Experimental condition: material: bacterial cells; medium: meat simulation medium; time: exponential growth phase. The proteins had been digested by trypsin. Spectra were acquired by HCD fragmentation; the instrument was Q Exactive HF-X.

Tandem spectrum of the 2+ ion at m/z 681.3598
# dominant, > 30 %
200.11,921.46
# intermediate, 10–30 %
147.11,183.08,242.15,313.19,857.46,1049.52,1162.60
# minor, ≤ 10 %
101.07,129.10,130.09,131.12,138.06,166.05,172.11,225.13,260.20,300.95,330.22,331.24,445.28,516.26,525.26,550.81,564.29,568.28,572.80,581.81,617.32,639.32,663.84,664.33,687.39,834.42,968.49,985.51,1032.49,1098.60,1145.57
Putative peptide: AQLQSM[+15.9949]NQNAIK, high
Elemental formula: C55H96N18O20S
Calculated monoisotopic mass: 1360.6769 Da
Precursor error: +20.7 ppm
Cleavages seen: 9 of 11
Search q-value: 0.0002
Order taken from the database: A1-Q2, N7-Q8
Annotated peaks: 200.11 b(2), 921.46 y(8), 183.08 b(2)-NH3, 1162.60 y(10), 313.19 b(3), 147.11 y(1), 1049.52 y(9), 857.46 y(8)-CH4SO, 242.15 internal-QL, 581.81 y(10)++, 129.10 y(1)-H2O, 687.39 y(6), 1032.49 y(9)-NH3, 260.20 y(2), 1098.60 y(10)-CH4SO, 834.42 y(7), 445.28 y(4), 130.09 y(1)-NH3, 985.51 y(9)-CH4SO, 516.26 y(9)-H2O++, 101.07 immonium Q, 331.24 y(3), 525.26 y(9)++, 572.80 y(10)-H2O++, 1145.57 y(10)-NH3, 172.11 a(2)